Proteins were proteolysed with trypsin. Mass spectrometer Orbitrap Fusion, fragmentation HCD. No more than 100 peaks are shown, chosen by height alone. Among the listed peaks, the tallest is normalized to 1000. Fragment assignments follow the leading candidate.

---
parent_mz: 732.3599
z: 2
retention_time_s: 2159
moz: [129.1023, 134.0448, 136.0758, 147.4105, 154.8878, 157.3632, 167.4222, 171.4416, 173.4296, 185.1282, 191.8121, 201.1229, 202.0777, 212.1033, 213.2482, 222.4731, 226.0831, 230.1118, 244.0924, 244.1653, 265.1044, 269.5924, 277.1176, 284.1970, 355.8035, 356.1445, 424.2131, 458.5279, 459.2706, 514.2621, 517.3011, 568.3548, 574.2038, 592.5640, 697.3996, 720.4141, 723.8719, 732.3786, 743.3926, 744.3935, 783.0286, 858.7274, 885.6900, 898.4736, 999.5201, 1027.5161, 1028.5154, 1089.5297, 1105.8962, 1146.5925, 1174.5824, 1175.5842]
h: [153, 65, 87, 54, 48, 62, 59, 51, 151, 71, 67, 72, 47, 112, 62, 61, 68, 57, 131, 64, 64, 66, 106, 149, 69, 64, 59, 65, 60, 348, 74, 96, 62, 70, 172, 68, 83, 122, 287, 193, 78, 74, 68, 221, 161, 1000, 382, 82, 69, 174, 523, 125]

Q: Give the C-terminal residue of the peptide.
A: Aspartate (D).

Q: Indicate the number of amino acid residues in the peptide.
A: It has 13 residues.

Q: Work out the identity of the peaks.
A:
m/z 134.0448: y1
m/z 568.3548: b5
m/z 697.3996: b6
m/z 898.4736: b8
m/z 1027.5161: b9
m/z 514.2621: b9 2+
m/z 1174.5824: b10
m/z 999.5201: a9
m/z 1146.5925: a10
m/z 185.1282: int(AL)
m/z 226.0831: int(NE-H2O)
m/z 244.0924: int(NE)
m/z 277.1176: int(EF)
m/z 1028.5154: b9 M+1
m/z 1175.5842: b10 M+1

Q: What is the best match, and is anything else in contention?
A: RALLNESNEFVGD
Assignment confidence: 99%
Other possibilities: nothing close

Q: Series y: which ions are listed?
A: y1.

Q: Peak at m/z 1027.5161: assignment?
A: m/z 1027.5161 is identified as b9, representing the first 9 residues (RALLNESNE), charge 1+.

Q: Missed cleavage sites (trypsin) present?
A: Yes, 1; the enzyme did not cut after R1.